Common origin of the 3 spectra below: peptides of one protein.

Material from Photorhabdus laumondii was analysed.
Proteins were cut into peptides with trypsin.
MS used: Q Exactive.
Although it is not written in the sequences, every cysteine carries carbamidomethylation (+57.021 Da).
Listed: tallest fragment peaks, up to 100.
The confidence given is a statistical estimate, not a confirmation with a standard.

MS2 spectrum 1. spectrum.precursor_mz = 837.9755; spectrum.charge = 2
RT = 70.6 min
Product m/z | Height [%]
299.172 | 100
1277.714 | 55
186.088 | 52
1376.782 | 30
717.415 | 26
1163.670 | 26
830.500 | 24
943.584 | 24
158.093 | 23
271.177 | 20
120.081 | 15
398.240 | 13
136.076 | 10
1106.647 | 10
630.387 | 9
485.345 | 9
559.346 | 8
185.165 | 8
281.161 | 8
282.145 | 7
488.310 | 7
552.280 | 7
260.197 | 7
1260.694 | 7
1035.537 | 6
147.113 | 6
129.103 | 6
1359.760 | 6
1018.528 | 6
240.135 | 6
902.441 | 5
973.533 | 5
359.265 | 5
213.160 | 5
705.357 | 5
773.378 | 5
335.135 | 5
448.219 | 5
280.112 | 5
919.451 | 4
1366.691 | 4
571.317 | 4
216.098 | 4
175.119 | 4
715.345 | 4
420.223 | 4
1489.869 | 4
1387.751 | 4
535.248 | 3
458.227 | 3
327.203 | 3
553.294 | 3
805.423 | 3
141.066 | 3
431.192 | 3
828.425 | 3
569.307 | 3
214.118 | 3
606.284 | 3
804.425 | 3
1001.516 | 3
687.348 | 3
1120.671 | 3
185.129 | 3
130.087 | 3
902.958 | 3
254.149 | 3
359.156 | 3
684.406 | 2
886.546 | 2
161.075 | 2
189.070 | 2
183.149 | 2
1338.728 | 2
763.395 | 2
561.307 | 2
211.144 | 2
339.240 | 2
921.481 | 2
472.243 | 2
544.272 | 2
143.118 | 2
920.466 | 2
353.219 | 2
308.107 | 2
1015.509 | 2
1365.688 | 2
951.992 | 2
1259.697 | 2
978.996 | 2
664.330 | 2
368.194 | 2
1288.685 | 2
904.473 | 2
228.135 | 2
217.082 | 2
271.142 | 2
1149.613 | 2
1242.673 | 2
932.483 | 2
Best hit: NALVNGYLLSAAEVLK
Probability correct: 99%
Assignments:
b3	299.172
y12	1277.714
b2	186.088
y13	1376.782
y7	717.415
y11	1163.670
y8	830.500
y9	943.584
a2	158.093
a3	271.177
b4	398.240
Imm-Y	136.076
y10	1106.647
y6	630.387
y5	559.346
int. LV-28	185.165
b3-18	281.161
b3-17	282.145
y4	488.310
b6-17	552.280
y2	260.197
y12-17	1260.694
y1	147.113
y1-18	129.103
y13-17	1359.760
y3	359.265
int. LV	213.160
int. NGY	335.135
int. NGYL	448.219
b7-17	715.345
y14	1489.869
int. LVN	327.203
b8-17	828.425
b6	569.307
int. VN	214.118
int. AL	185.129
y1-17	130.087
int. SAAE	359.156
y12-18	1259.697
int. VNG	271.142

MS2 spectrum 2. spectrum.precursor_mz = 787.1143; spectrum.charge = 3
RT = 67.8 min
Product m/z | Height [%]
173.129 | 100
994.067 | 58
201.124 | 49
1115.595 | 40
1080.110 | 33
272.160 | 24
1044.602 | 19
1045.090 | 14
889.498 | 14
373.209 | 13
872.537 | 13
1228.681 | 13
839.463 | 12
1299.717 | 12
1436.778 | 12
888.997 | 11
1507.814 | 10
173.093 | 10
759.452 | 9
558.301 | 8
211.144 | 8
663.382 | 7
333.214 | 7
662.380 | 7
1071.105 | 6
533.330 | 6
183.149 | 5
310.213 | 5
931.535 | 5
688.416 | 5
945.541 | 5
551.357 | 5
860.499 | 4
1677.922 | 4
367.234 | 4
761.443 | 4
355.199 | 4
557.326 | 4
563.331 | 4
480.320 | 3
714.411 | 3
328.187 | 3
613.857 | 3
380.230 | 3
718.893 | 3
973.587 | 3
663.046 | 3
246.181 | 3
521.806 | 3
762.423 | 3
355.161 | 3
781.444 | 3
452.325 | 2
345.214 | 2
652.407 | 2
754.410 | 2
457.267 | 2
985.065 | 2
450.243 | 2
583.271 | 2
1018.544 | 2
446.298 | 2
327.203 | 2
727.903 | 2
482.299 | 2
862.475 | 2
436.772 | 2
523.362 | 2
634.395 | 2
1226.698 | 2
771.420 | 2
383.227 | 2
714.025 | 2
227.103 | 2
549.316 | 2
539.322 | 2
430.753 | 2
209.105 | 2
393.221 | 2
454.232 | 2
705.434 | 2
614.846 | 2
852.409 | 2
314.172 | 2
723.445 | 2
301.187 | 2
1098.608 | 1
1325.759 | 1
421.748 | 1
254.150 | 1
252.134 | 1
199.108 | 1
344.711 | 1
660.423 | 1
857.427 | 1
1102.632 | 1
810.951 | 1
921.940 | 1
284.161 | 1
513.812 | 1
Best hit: SIATPLVGIAHALPEQVESLSVK
Probability correct: 99%
Assignments:
a2	173.129
y19^2+	994.067
b2	201.124
y10	1115.595
y21^2+	1080.110
b3	272.160
y8	889.498
b4	373.209
y11	1228.681
y16^2+	839.463
y12	1299.717
y13	1436.778
y17^2+	888.997
y14	1507.814
int. AT	173.093
y10^2+	558.301
int. PL	211.144
y3	333.214
y6	662.380
y21-18^2+	1071.105
y5	533.330
int. PL-28	183.149
int. PLV	310.213
y18^2+	945.541
int. PLVGIA	551.357
y16	1677.922
int. PLVG	367.234
y7	761.443
b4-18	355.199
b12-18^2+	557.326
int. PLVGI	480.320
y13^2+	718.893
y2	246.181
b11-18^2+	521.806
int. PEQ	355.161
precursor-17^3+	781.444
a4	345.214
y14^2+	754.410
y19-18^2+	985.065
int. PEQVE	583.271
y9	1018.544
y4	446.298
int. IATP	383.227
int. PE	227.103
int. AH	209.105
int. IAHA	393.221
int. PEQV	454.232
y11^2+	614.846
b3-18	254.150
int. TP	199.108
y15^2+	810.951

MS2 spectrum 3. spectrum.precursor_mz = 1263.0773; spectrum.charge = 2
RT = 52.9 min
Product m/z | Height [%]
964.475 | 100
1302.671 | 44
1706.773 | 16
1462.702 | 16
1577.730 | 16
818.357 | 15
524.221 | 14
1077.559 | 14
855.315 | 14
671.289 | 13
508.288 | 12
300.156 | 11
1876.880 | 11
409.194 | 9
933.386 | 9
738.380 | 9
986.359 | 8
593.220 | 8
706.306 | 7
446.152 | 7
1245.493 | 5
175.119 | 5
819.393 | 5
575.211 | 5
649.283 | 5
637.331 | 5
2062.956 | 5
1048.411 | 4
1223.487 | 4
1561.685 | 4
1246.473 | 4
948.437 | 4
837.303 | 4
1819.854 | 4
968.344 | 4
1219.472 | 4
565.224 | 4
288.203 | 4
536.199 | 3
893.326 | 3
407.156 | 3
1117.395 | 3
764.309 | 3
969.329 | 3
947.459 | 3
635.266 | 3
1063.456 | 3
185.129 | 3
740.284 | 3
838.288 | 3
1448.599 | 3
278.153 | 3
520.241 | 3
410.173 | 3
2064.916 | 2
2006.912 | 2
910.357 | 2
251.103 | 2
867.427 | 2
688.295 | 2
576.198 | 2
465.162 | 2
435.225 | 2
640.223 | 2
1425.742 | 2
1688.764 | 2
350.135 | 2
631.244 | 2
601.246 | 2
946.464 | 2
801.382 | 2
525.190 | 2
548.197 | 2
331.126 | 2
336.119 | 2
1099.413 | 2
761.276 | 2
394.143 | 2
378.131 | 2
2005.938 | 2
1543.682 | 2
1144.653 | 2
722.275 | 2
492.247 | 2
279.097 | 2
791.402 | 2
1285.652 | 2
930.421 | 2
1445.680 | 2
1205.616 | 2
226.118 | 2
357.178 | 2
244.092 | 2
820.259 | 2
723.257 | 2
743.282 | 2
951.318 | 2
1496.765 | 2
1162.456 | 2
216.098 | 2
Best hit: AIDYGEGLEDCPQLPETEGYLR
Probability correct: 99%
Assignments:
y8	964.475
y11	1302.671
y14	1706.773
y12	1462.702
y13	1577.730
y9	1077.559
y4	508.288
b3	300.156
y16	1876.880
y6	738.380
b7	706.306
y1	175.119
b8	819.393
b6	649.283
y5	637.331
y18	2062.956
b11	1223.487
b14	1561.685
b9	948.437
y15	1819.854
y2	288.203
int. YGEG	407.156
b10	1063.456
b2	185.129
b13	1448.599
b5	520.241
y17 isotope	2006.912
int. DY-28	251.103
y7	867.427
b7-18	688.295
int. DYGE	465.162
y14-18	1688.764
int. YGE	350.135
y8-18	946.464
b8-18	801.382
int. DYG	336.119
y17	2005.938
b14-18	1543.682
a5	492.247
int. DY	279.097
a8	791.402
y11-17	1285.652
b9-18	930.421
y12-17	1445.680
y10	1205.616
int. PQ	226.118
int. GEGL	357.178
int. GEG	244.092

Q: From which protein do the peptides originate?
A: Regulatory protein RecX (GPY51_20635, A0A6L9JU29).

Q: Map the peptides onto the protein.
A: NALVNGYLLSAAEVLK (36-51), SIATPLVGIAHALPEQVESLSVK (82-104), AIDYGEGLEDCPQLPETEGYLR (406-427).

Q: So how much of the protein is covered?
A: They cover 13% of the protein, 61 of its 464 residues.